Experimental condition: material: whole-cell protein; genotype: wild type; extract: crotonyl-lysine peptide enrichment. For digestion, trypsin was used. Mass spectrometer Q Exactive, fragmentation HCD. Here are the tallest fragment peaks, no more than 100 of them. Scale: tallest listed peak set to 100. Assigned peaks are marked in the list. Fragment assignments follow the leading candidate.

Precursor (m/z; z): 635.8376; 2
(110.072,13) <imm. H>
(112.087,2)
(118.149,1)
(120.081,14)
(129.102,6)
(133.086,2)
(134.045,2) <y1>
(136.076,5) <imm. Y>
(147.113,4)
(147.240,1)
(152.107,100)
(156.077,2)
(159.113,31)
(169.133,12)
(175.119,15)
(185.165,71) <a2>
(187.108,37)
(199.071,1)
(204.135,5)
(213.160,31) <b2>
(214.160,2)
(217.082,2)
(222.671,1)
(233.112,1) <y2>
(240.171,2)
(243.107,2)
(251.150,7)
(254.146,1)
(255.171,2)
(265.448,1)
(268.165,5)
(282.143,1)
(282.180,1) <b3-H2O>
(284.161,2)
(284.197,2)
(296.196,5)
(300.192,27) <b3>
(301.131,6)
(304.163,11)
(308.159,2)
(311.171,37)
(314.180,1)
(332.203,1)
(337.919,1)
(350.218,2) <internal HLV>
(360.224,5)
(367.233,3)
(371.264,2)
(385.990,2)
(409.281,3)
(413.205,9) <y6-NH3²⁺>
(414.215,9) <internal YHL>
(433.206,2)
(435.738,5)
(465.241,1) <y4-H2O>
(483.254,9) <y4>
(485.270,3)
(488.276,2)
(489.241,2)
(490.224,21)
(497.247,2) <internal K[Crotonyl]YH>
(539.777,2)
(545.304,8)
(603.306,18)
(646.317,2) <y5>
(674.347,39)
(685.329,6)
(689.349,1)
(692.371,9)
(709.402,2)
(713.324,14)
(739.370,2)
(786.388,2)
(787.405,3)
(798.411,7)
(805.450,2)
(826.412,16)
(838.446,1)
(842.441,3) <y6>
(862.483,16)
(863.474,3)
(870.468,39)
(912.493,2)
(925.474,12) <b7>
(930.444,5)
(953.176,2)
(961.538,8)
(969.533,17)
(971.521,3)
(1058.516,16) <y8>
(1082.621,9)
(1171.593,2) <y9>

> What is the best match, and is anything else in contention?
VLSEK[Crotonyl]YHLVD
Certainty: highly likely

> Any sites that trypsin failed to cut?
No site was missed.

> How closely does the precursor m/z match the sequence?
Calculation gives m/z 635.8375, hence an error of +0.1 ppm.

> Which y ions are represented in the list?
y1, y2, y4, y5, y6, y8 and y9.